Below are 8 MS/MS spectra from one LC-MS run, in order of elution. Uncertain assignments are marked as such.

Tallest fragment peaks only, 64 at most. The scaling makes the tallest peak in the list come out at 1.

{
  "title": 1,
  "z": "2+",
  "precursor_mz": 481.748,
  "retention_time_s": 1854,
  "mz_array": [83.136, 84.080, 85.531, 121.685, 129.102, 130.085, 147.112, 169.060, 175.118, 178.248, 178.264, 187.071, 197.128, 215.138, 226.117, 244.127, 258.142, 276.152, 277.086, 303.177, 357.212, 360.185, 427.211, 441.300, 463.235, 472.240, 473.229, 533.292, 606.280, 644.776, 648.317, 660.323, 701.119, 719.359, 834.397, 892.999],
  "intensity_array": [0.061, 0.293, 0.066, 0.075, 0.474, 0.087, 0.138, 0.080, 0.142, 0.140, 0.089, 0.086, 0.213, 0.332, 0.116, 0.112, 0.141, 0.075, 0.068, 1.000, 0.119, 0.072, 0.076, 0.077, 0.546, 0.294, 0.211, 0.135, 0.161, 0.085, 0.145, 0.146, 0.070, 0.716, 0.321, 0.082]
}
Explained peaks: y1 +R at 175.118, y2 +Q at 303.177, y5 +SDT at 606.280, y6 +L at 719.359, y6++ at 360.185, y7 +D at 834.397, b2 +KD at 244.127, b3 +L at 357.212, b6 +SDT at 660.323, b2-H2O at 226.117, b4-NH3 at 427.211, p-NH3++ at 473.229, K-NH3 immonium at 84.080
Plausible peptides: {"KDLSDTQR": "95%"}
Monoisotopic mass: 961.4829 Da
Backbone bonds with an ion: 5 of 7
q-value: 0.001
Observed mass: 961.481 Da

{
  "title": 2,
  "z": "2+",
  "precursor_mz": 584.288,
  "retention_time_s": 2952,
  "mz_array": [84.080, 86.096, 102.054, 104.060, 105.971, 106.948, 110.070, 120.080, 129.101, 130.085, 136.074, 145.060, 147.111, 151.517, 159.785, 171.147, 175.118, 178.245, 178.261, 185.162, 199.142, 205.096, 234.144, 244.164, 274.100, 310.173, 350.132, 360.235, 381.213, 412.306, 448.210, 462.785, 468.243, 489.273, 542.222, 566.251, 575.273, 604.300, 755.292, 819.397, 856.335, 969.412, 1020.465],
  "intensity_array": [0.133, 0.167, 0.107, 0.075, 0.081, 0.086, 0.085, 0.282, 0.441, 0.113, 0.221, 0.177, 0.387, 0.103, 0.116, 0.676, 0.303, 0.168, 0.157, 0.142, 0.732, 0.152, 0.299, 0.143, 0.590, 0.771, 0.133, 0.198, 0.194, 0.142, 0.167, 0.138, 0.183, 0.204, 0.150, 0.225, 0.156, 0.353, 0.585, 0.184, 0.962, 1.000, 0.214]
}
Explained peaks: y1 +R at 175.118, y3 +GK at 360.235, y4 +E at 489.273, y5 +D at 604.300, y6 +C[+47.9847] at 755.292, y7 +T at 856.335, y8 +I at 969.412, b2 +VV at 199.142, a2 at 171.147, p-H2O++ at 575.273, K-NH3 immonium at 84.080, L/I immonium at 86.096, E immonium at 102.054
Plausible peptides: {"VVITC[+47.9847]DEGKR": "40%"}
Observed mass: 1166.561 Da

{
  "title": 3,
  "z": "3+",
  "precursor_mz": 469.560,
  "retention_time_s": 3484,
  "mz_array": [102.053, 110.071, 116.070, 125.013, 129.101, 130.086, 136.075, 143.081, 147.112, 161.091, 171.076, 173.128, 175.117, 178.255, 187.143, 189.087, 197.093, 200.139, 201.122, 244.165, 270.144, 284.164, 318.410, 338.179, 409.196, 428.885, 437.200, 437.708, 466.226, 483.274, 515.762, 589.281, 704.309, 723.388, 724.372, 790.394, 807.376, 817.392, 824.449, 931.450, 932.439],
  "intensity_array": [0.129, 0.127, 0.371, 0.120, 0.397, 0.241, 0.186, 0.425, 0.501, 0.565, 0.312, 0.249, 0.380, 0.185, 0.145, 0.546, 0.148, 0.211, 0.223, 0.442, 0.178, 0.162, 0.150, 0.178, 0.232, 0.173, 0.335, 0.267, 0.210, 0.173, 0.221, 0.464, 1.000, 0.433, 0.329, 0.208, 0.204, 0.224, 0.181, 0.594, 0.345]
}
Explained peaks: y1 +R at 175.117, y2 +Y at 338.179, y4 +NH at 589.281, y5 +N(deam) at 704.309, y6 +L at 817.392, y6++ at 409.196, y7 +N at 931.450, y7++ at 466.226, y8++ +V at 515.762, b2 +ST at 189.087, b9 at 932.439, b2-H2O at 171.076, a2 at 161.091, int. TV-CO at 173.128, int. TV at 201.122, H immonium at 110.071, Y immonium at 136.075
Plausible peptides: {"STSTVNLN(deam)NHYR": "98%"}
Monoisotopic mass: 1405.6586 Da
Backbone bonds with an ion: 9 of 11
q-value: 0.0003
Observed mass: 1405.658 Da

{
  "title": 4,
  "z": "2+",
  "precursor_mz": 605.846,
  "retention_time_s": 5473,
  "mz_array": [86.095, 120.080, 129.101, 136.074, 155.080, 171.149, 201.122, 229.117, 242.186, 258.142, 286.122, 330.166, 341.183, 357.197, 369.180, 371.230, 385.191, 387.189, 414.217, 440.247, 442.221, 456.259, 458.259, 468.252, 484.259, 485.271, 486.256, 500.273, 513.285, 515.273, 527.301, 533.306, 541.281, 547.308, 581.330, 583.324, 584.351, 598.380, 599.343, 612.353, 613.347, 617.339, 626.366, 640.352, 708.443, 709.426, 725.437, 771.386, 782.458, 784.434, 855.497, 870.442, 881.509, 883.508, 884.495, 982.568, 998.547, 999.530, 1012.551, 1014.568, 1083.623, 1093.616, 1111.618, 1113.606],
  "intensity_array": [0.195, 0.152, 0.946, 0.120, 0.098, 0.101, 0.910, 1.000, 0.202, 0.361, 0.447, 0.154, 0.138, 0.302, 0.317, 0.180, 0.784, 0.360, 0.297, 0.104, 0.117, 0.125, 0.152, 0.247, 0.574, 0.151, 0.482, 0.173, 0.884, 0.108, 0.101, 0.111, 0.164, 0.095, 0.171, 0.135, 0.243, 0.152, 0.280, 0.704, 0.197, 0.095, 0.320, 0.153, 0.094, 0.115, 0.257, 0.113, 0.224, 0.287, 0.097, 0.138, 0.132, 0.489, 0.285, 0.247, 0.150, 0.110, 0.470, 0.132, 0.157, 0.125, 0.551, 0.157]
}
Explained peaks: y7 at 881.509, y8 +T at 982.568, b2 +(ac)-SV at 229.117, b3 +T at 330.166, b4 +G at 387.189, b5 +L at 500.273, b6 +I at 613.347, b4-H2O at 369.180, a2 at 201.122, int. VTG at 258.142, int. VTGL at 371.230, L/I immonium at 86.095, F immonium at 120.080, Y immonium at 136.074
Plausible peptides: {"(ac)-SVTGLIFYLR": "85%"}
Monoisotopic mass: 1209.6758 Da
Backbone bonds with an ion: 5 of 9
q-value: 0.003
Observed mass: 1209.677 Da

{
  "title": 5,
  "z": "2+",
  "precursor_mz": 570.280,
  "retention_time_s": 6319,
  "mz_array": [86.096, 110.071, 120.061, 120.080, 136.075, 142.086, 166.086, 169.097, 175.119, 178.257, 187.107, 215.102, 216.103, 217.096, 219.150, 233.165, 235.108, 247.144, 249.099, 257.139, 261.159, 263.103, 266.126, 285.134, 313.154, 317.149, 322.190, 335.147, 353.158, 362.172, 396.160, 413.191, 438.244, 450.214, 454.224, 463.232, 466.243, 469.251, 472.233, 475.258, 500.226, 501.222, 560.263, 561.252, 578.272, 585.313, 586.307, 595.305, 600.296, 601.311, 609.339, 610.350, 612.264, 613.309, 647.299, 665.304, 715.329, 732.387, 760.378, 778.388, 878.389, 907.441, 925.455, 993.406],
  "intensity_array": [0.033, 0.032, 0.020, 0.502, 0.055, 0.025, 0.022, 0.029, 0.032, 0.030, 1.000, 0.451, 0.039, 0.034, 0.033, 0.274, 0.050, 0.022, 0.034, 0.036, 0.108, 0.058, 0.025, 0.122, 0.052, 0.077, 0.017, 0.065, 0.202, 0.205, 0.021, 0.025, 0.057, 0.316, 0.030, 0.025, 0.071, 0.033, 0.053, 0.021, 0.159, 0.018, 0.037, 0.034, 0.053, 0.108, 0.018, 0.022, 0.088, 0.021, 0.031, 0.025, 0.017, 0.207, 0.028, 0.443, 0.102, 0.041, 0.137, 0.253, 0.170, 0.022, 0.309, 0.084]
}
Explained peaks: y1 +R at 175.119, y6 at 665.304, y7 +I at 778.388, y8 +F at 925.455, y8++ at 463.232, b2 +VD at 215.102, b3 +F at 362.172, b4 +I at 475.258, y6-H2O at 647.299, y7-H2O at 760.378, y8-H2O at 907.441, y8-H2O++ at 454.224, a2 at 187.107, int. FI-CO at 233.165, int. DF-CO at 235.108, int. FI at 261.159, int. DF at 263.103, L/I immonium at 86.096, F immonium at 120.080
Plausible peptides: {"VDFIGKDSCR": "45%"}
Observed mass: 1138.545 Da

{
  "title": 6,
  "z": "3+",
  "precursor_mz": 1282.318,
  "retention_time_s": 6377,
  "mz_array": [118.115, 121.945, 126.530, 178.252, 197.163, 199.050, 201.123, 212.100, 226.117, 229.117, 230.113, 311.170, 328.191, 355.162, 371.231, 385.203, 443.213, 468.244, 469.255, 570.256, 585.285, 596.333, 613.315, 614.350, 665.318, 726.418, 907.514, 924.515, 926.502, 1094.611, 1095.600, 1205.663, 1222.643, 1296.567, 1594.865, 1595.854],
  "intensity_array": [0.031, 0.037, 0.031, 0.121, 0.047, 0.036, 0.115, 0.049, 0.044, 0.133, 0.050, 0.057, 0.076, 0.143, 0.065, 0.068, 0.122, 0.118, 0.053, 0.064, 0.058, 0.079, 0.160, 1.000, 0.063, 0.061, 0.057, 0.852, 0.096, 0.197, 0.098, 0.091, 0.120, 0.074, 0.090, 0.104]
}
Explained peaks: y5 at 614.350, y8 +PNV at 924.515, y10 +GL at 1094.611, y15 at 1594.865, b2 +DL at 229.117, b3 +V at 328.191, b4 +D at 443.213, b6 +LG at 613.315, y3-H2O at 371.231, y5-H2O at 596.333, y11-NH3 at 1205.663, a2 at 201.123, int. PQ at 226.117, int. TQ at 230.113, int. PNV at 311.170, int. PQE at 355.162, int. PQEL at 468.244
Plausible peptides: {"DLVDLGIWDDSM(ox)KQYLITQN(deam)GSIQGLPNVPQELK": "50%", "DLVDLGIWDDSM(ox)KQYLITQNGSIQGLPNVPQELK isolated at M+1": "5%"}
Deamidation and a 13C precursor both add about 1 Da.
Observed mass: 3843.932 Da

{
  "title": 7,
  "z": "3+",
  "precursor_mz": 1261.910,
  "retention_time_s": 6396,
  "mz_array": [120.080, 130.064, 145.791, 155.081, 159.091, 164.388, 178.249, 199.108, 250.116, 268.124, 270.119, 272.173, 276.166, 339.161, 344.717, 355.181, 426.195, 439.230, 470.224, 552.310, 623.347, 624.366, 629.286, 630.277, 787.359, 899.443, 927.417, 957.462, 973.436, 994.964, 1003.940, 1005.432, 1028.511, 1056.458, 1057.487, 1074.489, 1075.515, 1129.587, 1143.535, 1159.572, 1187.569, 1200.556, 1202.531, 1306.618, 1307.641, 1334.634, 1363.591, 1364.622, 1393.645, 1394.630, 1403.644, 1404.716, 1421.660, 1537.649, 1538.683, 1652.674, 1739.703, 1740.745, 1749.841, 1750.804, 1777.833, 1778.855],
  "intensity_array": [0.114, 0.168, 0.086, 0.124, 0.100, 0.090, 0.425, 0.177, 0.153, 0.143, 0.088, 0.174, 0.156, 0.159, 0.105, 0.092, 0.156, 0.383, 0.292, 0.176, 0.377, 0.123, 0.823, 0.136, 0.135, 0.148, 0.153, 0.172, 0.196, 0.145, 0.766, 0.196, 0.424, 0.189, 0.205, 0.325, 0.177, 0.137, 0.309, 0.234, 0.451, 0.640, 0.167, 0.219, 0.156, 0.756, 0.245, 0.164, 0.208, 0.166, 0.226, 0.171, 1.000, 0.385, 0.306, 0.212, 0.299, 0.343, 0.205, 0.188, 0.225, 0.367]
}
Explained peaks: y2 +TR at 276.166, y3 +Y at 439.230, y4 +L at 552.310, y5 +A at 623.347, y8 +EFE at 1028.511, y9 +D at 1143.535, y10 +G at 1200.556, y11 +Y at 1363.591, y12 +C[+71.0371] at 1537.649, y13 +D at 1652.674, y14 +S at 1739.703, y17++ +PGL at 1003.940, b5 at 629.286, b7 +GT at 787.359, b8 +W at 973.436, b9 +T at 1074.489, b10 +L at 1187.569, b11 +F at 1334.634, b12 +S at 1421.660, b16 at 1777.833, b2-NH3++ at 120.080, b9-H2O at 1056.458, b12-H2O at 1403.644, b18-H2O++ at 957.462, b22-NH3++ at 1202.531, a10 at 1159.572, a16 at 1749.841, int. PG at 155.081, int. PT at 199.108, int. PGLSD at 470.224, W immonium at 159.091
Plausible peptides: {"RVEEN[+0.9840]GTWTLFSPTSAPGLSDC[+71.0371]YGDEFEALYTR": "85%"}
Observed mass: 3782.708 Da

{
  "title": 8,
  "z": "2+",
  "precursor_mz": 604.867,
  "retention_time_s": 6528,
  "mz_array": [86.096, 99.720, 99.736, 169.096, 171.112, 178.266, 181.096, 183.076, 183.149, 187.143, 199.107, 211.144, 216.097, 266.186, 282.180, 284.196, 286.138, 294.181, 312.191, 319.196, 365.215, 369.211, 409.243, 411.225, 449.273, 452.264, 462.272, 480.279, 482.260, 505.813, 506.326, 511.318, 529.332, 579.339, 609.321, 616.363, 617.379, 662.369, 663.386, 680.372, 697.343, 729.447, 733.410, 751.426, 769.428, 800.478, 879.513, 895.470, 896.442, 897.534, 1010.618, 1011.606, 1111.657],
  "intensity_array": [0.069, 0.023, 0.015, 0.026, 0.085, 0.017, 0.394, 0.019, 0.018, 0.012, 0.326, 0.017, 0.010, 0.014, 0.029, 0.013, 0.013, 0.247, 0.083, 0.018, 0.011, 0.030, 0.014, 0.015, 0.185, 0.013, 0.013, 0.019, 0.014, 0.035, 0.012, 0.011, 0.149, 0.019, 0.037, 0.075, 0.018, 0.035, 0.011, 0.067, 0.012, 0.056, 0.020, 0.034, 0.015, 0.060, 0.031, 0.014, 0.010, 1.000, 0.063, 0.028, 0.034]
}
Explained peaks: y3 +TAK at 319.196, y5 +PL at 529.332, y6 +S at 616.363, y7 +L at 729.447, y8 +A at 800.478, y9 +P at 897.534, y9++ at 449.273, y10 +I at 1010.618, y10++ at 505.813, y11 +T at 1111.657, b2 +PT at 199.107, b3 +I at 312.191, b4 +P at 409.243, b5 +A at 480.279, y5-H2O at 511.318, b2-H2O at 181.096, b3-H2O at 294.181, b5-H2O at 462.272, a2 at 171.112, a3 at 284.196, int. PA at 169.096, int. IP-CO at 183.149, int. IP at 211.144, int. IPA at 282.180, int. PALS at 369.211, L/I immonium at 86.096
Plausible peptides: {"PTIPALSPLTAK": "99%"}
Monoisotopic mass: 1207.7176 Da
Backbone bonds with an ion: 8 of 11
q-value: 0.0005
Observed mass: 1207.719 Da

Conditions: Experimental condition: organism: Saccharomyces cerevisiae. Enzyme used for proteolysis: trypsin. The fragments were produced by HCD.